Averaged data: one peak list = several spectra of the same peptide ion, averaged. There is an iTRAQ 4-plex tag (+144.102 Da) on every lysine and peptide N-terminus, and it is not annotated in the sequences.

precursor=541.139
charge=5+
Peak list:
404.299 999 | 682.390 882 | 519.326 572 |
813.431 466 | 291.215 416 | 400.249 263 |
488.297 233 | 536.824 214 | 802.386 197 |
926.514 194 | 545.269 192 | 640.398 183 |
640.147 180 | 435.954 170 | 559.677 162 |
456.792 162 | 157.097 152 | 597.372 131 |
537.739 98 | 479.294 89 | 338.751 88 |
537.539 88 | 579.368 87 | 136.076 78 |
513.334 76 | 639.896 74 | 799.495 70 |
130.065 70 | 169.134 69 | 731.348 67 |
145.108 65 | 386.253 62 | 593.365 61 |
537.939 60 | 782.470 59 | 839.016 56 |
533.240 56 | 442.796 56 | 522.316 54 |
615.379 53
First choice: VKGPEIIIEEVKEEIKK 90%
Mods: only the fixed ones; Formula: C110[13C]15H217N26[15N]5O33; Theoretical neutral mass: 2700.6610 Da; Stretches of unproven order: V1-E5, V11-E14, I15-K16
Marked peaks: cleaved tag at 145.108; y1 at 291.215; y3(2+) at 338.751; b5(2+) at 400.249; y7(3+) at 435.954; b6(2+) at 456.792; b7(2+) at 513.334; precursor-18(5+) at 537.539; precursor-17(5+) at 537.739; precursor-17(5+) M+1 at 537.939; y10(3+) at 559.677; y11(3+) at 597.372; y9(2+) at 782.470; b5 at 799.495; y10(2+) at 839.016

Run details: Sample species: Plasmodium falciparum. The peptide ions were fragmented by HCD.